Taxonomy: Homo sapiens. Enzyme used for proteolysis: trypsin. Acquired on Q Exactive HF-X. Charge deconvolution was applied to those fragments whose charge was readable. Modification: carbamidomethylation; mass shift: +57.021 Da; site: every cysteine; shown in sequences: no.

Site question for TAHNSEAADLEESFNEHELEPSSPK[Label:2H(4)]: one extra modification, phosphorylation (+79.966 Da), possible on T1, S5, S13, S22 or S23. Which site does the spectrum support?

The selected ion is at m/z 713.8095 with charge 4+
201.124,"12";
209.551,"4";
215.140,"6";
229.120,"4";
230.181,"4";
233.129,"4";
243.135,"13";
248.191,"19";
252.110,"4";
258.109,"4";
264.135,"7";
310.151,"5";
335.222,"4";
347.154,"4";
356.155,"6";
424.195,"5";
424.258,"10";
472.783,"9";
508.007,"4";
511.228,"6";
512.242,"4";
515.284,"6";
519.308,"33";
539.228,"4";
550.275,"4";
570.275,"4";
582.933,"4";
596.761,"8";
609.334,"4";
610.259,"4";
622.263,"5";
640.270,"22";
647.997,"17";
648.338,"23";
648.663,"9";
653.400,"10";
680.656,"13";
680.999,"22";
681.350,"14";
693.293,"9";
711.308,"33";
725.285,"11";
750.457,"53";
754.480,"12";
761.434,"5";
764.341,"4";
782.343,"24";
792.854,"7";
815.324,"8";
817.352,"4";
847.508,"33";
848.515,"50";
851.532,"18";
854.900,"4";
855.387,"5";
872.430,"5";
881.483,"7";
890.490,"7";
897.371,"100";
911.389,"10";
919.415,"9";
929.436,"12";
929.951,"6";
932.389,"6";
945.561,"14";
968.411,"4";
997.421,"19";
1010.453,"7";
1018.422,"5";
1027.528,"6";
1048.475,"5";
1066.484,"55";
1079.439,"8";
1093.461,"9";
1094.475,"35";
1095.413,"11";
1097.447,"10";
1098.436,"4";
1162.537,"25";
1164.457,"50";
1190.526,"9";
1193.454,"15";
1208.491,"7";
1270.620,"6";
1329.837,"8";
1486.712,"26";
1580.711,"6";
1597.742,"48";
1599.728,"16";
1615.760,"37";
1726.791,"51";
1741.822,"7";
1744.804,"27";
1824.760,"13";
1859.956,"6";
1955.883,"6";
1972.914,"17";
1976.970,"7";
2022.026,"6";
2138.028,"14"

It sits on S13: TAHNSEAADLEES[Phospho]FNEHELEPSSPK[Label:2H(4)]. ion(s): b7 at 711.308, b8 at 782.343 and b9 at 897.371 | fits: S13 | does not fit: S5. S13, not S22, is consistent with y5 at 519.308, y8 at 890.490 and y9 at 1027.528. Ion evidence (y5 at 519.308, y8 at 890.490 and y9 at 1027.528) fits S13, not S23.

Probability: 99%
Identified fragments: 248.191: y2; 335.222: y3; 519.308: y5; 761.434: y7; 890.490: y8; 1027.528: y9; 1270.620: y11; 792.854: y13 2+; 1955.883: y16; 310.151: b3; 424.195: b4; 511.228: b5; 640.270: b6; 711.308: b7; 356.155: b7 2+; 782.343: b8; 897.371: b9; 1010.453: b10; 230.181: y2-H2O; 570.275: y10-NH3 2+; 1486.712: y13-H3PO4; 1615.760: y14-H3PO4; 1744.804: y15-H3PO4; 1824.760: y15-H2O; 929.436: y16-H3PO4 2+; 1972.914: y17-H3PO4; 622.263: b6-H2O; 693.293: b7-H2O; 347.154: b7-H2O 2+; 764.341: b8-H2O; 997.421: b18-H3PO4 2+; 258.109: AAD internal